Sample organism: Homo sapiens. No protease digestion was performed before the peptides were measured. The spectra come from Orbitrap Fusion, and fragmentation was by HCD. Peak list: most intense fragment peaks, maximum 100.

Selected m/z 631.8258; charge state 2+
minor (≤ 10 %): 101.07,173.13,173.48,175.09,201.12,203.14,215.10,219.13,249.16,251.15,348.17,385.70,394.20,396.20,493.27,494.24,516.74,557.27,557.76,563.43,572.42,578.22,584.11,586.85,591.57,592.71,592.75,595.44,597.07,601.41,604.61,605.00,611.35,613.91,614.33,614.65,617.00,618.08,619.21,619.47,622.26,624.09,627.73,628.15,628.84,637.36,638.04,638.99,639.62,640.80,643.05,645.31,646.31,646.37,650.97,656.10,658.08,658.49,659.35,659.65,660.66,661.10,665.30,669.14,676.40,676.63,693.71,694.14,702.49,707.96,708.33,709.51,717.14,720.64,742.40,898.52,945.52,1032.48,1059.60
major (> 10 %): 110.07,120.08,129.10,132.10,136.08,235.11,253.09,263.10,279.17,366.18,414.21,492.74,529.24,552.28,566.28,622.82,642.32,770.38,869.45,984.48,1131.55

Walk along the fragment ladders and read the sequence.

Precursor m/z 631.8258, charge 2+, neutral mass 1261.637 Da.

y series, reading in from the C-terminus, initial value water plus a proton (19.018):
y1 132.10: +113.08 = L/I
y2 279.17: +147.07 = F
y3 394.20: +115.03 = D
y4 493.27: +99.07 = V
Delta (MH+ - last y): 769.37 = a gap, not read here

Reading from the N-terminal end, the b series starts at a proton (1.007):
b(n) 414.21: +413.20 = a gap, not read here
b(n) 529.24: +115.03 = D
b(n) 642.32: +113.08 = L/I
b(n) 770.38: +128.06 = Q
b(n) 869.45: +99.07 = V
b(n) 984.48: +115.03 = D
b(n) 1131.55: +147.07 = F
From the final b ion to the whole peptide (MH+ minus water): 113.08 = L/I

Result: <413.20>DLQVDFL, incomplete where a mass is shown. L stands for leucine or isoleucine, which have the same mass.

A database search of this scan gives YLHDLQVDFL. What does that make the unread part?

413.20 = YLH (calculated 413.206)
The peptide's calculated mass is 1261.634 Da.

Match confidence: high
Annotated peaks:
132.10	y1 +L
279.17	y2 +F
394.20	y3 +D
493.27	y4 +V
414.21	b3 +YLH
529.24	b4 +D
642.32	b5 +L
770.38	b6 +Q
385.70	b6^2
869.45	b7 +V
984.48	b8 +D
492.74	b8^2
1131.55	b9 +F
566.28	b9^2
396.20	b3-18
557.27	b9-18^2
557.76	b9-17^2
249.16	a2
614.33	a5
622.82	prec-18^2
215.10	internal-VD
235.11	internal-DF-28
251.15	internal-LH
253.09	internal-HD
263.10	internal-DF
366.18	internal-LHD
494.24	internal-HDLQ
101.07	imm Q
110.07	imm H
120.08	imm F
136.08	imm Y